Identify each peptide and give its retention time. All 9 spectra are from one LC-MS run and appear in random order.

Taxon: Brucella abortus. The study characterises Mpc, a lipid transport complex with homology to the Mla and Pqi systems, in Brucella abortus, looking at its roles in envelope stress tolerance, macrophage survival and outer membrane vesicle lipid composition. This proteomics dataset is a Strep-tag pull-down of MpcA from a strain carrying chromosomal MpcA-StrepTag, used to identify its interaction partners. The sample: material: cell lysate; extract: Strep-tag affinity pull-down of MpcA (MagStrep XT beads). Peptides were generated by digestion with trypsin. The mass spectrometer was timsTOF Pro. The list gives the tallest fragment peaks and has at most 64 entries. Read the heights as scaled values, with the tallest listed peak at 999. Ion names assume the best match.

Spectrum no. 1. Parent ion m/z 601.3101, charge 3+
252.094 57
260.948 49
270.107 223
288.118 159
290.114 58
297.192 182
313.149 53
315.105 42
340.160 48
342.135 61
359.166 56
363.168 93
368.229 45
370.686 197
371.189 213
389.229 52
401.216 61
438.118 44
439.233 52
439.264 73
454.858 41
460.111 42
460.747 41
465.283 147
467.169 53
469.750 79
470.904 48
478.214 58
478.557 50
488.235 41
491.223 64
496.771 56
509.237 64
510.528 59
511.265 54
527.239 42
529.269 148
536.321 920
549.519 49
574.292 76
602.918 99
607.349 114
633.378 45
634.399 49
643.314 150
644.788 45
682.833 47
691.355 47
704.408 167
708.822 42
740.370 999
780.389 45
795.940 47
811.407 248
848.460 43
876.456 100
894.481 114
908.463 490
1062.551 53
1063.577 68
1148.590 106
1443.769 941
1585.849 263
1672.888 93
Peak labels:
m/z 270.11: b(3)-H2O
m/z 288.12: b(3)
m/z 297.19: int(PAK)
m/z 340.16: int(PNQ)
m/z 368.23: int(APAK)
m/z 370.69: y(6)(2+)
m/z 401.22: y(3)
m/z 439.23: b(10)-NH3(2+)
m/z 465.28: int(PAKPA)
m/z 509.24: b(6)-H2O
m/z 511.27: y(4)-H2O
m/z 527.24: b(6)
m/z 529.27: y(4)
m/z 536.32: int(PAKPAA)
m/z 574.29: y(11)(2+)
m/z 643.31: y(5)
m/z 740.37: y(6)
m/z 811.41: y(7)
m/z 876.46: b(10)-H2O
m/z 894.48: b(10)
m/z 908.46: y(8)
m/z 1062.55: b(12)
m/z 1443.77: y(14)
m/z 1585.85: y(16)
m/z 1672.89: y(17)
Suggested sequence: ESAAPAKPAAPAPNQPER (0.99)
Retention time: 13.2 min

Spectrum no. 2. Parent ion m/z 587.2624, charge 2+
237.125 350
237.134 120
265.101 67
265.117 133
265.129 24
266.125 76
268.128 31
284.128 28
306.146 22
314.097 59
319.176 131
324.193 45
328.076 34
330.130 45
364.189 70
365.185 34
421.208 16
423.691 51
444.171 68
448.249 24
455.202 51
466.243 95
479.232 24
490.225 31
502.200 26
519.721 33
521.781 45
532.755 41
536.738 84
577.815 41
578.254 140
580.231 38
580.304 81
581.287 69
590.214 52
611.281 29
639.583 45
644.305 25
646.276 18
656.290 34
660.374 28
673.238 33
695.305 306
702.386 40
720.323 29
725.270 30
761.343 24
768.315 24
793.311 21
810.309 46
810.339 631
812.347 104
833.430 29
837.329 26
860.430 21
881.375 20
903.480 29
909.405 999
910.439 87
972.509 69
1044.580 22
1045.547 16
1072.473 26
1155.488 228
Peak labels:
m/z 237.13: a(2)
m/z 265.12: b(2)
m/z 319.18: y(3)
m/z 330.13: int(VDD)
m/z 364.19: b(3)
m/z 444.17: int(VDDN)
m/z 455.20: y(8)(2+)
m/z 466.24: y(4)
m/z 536.74: y(9)(2+)
m/z 578.25: precursor-H2O(2+)
m/z 695.31: y(6)
m/z 793.31: y(7)-NH3
m/z 810.34: y(7)
m/z 837.33: b(7)-H2O
m/z 909.41: y(8)
m/z 1072.47: y(9)
Suggested sequence: TYVDDNFSGR (0.99)
Retention time: 20.2 min

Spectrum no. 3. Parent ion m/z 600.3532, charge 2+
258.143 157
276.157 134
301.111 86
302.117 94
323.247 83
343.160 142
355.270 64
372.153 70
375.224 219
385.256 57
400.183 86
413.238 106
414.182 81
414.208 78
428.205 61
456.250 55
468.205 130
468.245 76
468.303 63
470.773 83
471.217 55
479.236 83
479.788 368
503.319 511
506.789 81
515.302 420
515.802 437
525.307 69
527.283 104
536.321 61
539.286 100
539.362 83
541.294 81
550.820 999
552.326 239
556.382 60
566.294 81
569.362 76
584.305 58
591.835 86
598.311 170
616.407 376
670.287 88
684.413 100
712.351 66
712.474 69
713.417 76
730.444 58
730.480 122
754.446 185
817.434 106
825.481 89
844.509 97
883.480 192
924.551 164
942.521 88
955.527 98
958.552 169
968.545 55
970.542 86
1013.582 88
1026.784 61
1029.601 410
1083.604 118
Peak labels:
m/z 258.14: y(2)-H2O
m/z 276.16: y(2)
m/z 343.16: int(NDL)
m/z 355.27: int(LIK)
m/z 372.15: int(AAND)
m/z 375.22: y(3)
m/z 413.24: b(8)(2+)
m/z 470.77: y(8)-H2O(2+)
m/z 471.22: b(5)
m/z 479.79: y(8)(2+)
m/z 503.32: y(4)
m/z 506.79: y(9)-NH3(2+)
m/z 515.30: y(9)(2+)
m/z 515.80: y(9)(2+) iso1
m/z 550.82: y(10)(2+)
m/z 566.29: b(6)-H2O
m/z 584.31: b(6)
m/z 591.84: precursor-NH3(2+)
m/z 616.41: y(5)
m/z 712.47: y(6)-NH3
m/z 825.48: b(8)
m/z 844.51: y(7)
m/z 924.55: b(9)
m/z 958.55: y(8)
m/z 1029.60: y(9)
m/z 1083.60: y(10)-NH3
Suggested sequence: VAANDLIKVEK (0.99)
Retention time: 24.0 min

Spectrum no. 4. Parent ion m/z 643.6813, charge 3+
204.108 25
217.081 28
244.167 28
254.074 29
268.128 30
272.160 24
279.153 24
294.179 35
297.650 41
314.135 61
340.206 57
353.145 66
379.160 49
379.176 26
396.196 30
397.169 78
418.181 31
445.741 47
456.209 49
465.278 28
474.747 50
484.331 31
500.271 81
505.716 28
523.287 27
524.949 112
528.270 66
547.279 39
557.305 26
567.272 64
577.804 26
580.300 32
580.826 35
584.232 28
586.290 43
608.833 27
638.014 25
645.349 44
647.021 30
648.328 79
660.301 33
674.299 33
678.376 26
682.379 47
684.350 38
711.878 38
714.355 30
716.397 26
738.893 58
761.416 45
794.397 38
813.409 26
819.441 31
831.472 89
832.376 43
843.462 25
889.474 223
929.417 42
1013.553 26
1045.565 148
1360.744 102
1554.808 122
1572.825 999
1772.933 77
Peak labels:
m/z 217.08: int(DT)
m/z 272.16: int(TLG)
m/z 314.14: int(PDT)
m/z 523.29: y(10)(2+)
m/z 528.27: int(PDTTL)
m/z 547.28: y(4)
m/z 648.33: y(5)
m/z 761.42: y(6)
m/z 843.46: y(16)(2+)
m/z 889.47: y(8)
m/z 1045.57: y(10)
m/z 1360.74: y(13)
m/z 1554.81: y(15)-H2O
m/z 1572.83: y(15)
m/z 1772.93: y(17)
Suggested sequence: GVSLPDTTLGVGALTEKDR (0.99)
Retention time: 38.4 min

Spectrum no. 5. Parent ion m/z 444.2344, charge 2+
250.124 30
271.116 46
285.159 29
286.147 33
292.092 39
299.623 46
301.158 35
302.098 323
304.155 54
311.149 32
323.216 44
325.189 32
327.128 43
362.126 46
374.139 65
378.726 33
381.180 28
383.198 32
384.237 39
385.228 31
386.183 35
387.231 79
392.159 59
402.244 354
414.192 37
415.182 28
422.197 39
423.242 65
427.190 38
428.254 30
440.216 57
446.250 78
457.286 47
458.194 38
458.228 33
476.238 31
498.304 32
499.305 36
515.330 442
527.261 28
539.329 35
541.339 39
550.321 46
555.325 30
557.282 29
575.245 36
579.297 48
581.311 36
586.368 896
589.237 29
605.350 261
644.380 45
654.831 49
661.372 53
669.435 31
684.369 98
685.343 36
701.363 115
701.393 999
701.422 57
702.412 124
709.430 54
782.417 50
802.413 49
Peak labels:
m/z 286.15: y(2)-NH3
m/z 302.10: b(3)
m/z 384.24: y(3)-H2O
m/z 402.24: y(3)
m/z 498.30: y(4)-NH3
m/z 515.33: y(4)
m/z 586.37: y(5)
m/z 684.37: y(6)-NH3
m/z 701.39: y(6)
Suggested sequence: DADALVQR (0.99)
Retention time: 16.0 min

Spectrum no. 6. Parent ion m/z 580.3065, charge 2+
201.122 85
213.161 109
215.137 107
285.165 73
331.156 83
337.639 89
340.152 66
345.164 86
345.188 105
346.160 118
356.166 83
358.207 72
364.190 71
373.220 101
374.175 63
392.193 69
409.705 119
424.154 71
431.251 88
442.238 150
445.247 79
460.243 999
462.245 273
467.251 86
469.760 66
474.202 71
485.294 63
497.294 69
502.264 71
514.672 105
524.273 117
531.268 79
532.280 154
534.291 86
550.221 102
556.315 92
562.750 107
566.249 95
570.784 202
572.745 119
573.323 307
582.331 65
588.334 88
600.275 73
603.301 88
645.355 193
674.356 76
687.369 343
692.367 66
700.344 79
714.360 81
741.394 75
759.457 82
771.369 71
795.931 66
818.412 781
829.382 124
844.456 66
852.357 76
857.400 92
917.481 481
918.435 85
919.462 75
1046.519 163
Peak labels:
m/z 215.14: a(2)
m/z 346.16: y(3)-NH3
m/z 409.71: y(7)(2+)
m/z 442.24: y(4)-H2O
m/z 460.24: y(4)
m/z 474.20: int(EVMN)
m/z 573.32: y(5)
m/z 687.37: y(6)
m/z 818.41: y(7)
m/z 917.48: y(8)
m/z 1046.52: y(9)
Suggested sequence: IEVMNIPTDK (0.99)
Retention time: 30.8 min

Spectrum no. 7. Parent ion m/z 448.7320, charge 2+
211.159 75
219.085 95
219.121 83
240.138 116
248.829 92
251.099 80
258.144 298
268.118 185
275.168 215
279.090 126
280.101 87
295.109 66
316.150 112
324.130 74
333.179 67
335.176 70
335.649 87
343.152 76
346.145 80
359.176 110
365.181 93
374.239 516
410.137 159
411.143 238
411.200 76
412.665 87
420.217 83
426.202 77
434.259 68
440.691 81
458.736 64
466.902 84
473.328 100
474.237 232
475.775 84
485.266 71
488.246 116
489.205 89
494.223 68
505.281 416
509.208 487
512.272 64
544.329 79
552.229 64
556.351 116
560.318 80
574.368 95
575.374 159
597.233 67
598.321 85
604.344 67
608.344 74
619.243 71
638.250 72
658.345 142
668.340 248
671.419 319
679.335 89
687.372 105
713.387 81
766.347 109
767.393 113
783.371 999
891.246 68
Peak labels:
m/z 258.14: y(2)-NH3
m/z 275.17: y(2)
m/z 359.18: int(MVQ)
m/z 374.24: y(3)
m/z 410.14: int(DYM)
m/z 488.25: y(4)-NH3
m/z 505.28: y(4)
m/z 509.21: int(DYMV)
m/z 668.34: y(5)
m/z 766.35: y(6)-NH3
m/z 783.37: y(6)
Suggested sequence: LDYMVQK (0.99)
Retention time: 20.5 min

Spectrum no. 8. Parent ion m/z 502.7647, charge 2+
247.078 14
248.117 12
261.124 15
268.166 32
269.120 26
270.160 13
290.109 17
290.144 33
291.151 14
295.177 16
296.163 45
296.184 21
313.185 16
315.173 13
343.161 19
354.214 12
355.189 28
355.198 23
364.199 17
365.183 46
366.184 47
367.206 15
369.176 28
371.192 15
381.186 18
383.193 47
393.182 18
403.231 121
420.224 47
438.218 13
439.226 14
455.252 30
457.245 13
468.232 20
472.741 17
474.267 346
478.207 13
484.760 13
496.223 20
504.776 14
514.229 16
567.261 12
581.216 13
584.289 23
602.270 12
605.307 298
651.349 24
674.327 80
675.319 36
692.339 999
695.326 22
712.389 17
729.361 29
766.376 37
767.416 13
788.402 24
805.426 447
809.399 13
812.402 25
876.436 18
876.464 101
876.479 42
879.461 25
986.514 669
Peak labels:
m/z 290.14: y(2)
m/z 295.18: b(3)-H2O
m/z 296.16: b(3)-NH3
m/z 313.19: b(3)
m/z 383.19: b(4)-NH3
m/z 403.23: y(3)
m/z 457.25: y(4)-NH3
m/z 474.27: y(4)
m/z 514.23: b(5)-NH3
m/z 584.29: b(6)-H2O
m/z 605.31: y(5)
m/z 674.33: y(6)-H2O
m/z 675.32: y(6)-NH3
m/z 692.34: y(6)
m/z 788.40: y(7)-NH3
m/z 805.43: y(7)
m/z 812.40: b(8)-H2O
m/z 876.46: y(8)
Suggested sequence: QAISMAIDR (0.99)
Retention time: 24.9 min

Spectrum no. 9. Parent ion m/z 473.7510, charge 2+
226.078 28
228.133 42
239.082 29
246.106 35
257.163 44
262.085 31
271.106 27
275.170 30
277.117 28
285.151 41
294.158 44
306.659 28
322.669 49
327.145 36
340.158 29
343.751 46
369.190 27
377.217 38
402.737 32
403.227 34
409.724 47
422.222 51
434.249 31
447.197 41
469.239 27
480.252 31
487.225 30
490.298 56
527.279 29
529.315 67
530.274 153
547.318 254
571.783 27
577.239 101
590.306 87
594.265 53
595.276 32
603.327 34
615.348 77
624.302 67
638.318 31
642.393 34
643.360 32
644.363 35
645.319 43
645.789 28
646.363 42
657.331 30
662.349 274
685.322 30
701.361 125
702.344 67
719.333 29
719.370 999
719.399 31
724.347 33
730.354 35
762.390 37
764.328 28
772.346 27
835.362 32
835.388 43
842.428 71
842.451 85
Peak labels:
m/z 228.13: b(2)
m/z 257.16: a(3)
m/z 285.15: b(3)
m/z 322.67: y(6)-H2O(2+)
m/z 490.30: y(4)
m/z 529.32: y(5)-H2O
m/z 547.32: y(5)
m/z 645.32: y(6)-NH3
m/z 662.35: y(6)
m/z 701.36: y(7)-H2O
m/z 702.34: y(7)-NH3
m/z 719.37: y(7)
Suggested sequence: NLGDGTTLR (0.99)
Retention time: 17.1 min